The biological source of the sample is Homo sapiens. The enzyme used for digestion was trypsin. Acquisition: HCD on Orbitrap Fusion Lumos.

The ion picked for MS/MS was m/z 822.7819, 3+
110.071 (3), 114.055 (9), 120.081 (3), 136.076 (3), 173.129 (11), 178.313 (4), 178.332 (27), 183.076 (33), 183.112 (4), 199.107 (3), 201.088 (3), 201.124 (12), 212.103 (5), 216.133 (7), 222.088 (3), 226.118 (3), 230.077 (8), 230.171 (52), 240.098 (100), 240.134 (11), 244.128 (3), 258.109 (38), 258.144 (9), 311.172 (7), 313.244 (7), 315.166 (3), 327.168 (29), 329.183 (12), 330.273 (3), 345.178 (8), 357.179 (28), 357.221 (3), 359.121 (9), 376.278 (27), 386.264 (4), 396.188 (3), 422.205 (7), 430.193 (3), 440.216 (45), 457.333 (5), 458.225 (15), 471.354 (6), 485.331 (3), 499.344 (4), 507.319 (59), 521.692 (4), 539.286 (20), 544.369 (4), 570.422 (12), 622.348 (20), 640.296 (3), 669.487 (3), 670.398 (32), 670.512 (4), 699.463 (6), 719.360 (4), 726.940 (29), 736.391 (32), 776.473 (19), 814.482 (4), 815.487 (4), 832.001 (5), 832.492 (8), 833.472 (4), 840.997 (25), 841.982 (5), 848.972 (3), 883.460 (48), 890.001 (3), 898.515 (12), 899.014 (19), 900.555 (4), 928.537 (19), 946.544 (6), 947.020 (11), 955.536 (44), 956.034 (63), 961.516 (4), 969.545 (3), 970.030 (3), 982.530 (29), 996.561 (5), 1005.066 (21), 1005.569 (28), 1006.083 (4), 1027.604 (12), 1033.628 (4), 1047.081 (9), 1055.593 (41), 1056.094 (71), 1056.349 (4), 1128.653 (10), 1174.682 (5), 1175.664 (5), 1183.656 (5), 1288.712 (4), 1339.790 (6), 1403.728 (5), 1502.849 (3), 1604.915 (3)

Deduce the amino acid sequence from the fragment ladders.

A neutral mass of 2465.324 Da follows from the precursor at m/z 822.7819 with charge 3+.

y series, C-terminal end first, starting from the mass of water plus a proton (19.018):
y1 376.278: +357.260 = K(+229.16)
y2 507.319: +131.041 = M
y3 622.348: +115.029 = D
y4 736.391: +114.043 = N
y5 883.460: +147.069 = F
y6 982.530: +99.070 = V
y7 1339.790: +357.260 = K(+229.16)
MH+ exceeds the last y ion by 1126.54, corresponding to an open gap

For the b series, read from the N-terminus and start from a proton (1.007):
b1 114.055: +113.048 = A with the terminal +42.01
b2 201.088: +87.033 = S
b3 258.109: +57.021 = G
b4 357.179: +99.070 = V
b5 458.225: +101.046 = T

The complement of y 1339.790 lies 669.32 from b 458.225: an open gap

What the steps support is (+42.01)-ASGVT[669.32]K(+229.16)VFNDMK(+229.16); they leave the rest open.

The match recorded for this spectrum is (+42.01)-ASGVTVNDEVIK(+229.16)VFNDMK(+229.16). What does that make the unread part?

VNDEVI accounts for the 669.32 gap (calc. 669.333).
Total: 2465.324 Da calculated, 2465.324 Da from the precursor.

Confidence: very strong
What each peak is: b_3-H2O+ = 240.098 | y_14++ M+1 = 1056.094 | y_12++ M+1 = 956.034 | y_2+ = 507.319 | tag ion = 230.171 | y_5+ = 883.460 | b_5-H2O+ = 440.216 | y_12++ = 955.536 | y_14++ = 1055.593 | b_3+ = 258.109 | b_2-H2O+ = 183.076 | y_4+ = 736.391 | y_7++ = 670.398 | y_8++ = 726.940 | y_6+ = 982.530 | b_4+ = 357.179 | y_13++ M+1 = 1005.569 | y_1+ = 376.278 | y_10++ = 840.997 | y_13++ = 1005.066 | y_3+ = 622.348 | b_6-H2O+ = 539.286 | y_9++ = 776.473 | y_11++ M+1 = 899.014 | b_5+ = 458.225 | y_11++ = 898.515 | int VT = 201.124 | a_4+ = 329.183 | int VIK(+229.16) = 570.422 | int VT-CO = 173.129 | y_12-NH3++ = 947.020 | int GVT-H2O = 240.134 | b_1+ = 114.055 | y_14-NH3++ = 1047.081 | int GVT = 258.144 | int NDE = 359.121 | int SGVT = 345.178 | int ND = 230.077 | int EVIK(+229.16) = 699.463 | int IK(+229.16) = 471.354 | y_7+ = 1339.790 | int K(+229.16)V = 457.333 | y_13-NH3++ = 996.561 | int VT-H2O = 183.112 | y_4-NH3+ = 719.360 | int TVN = 315.166 | Imm-F = 120.081 | b_2+ = 201.088 | int VIK(+229.16)V = 669.487 | y_11-NH3++ = 890.001 | int TVND = 430.193 | int SGV = 244.128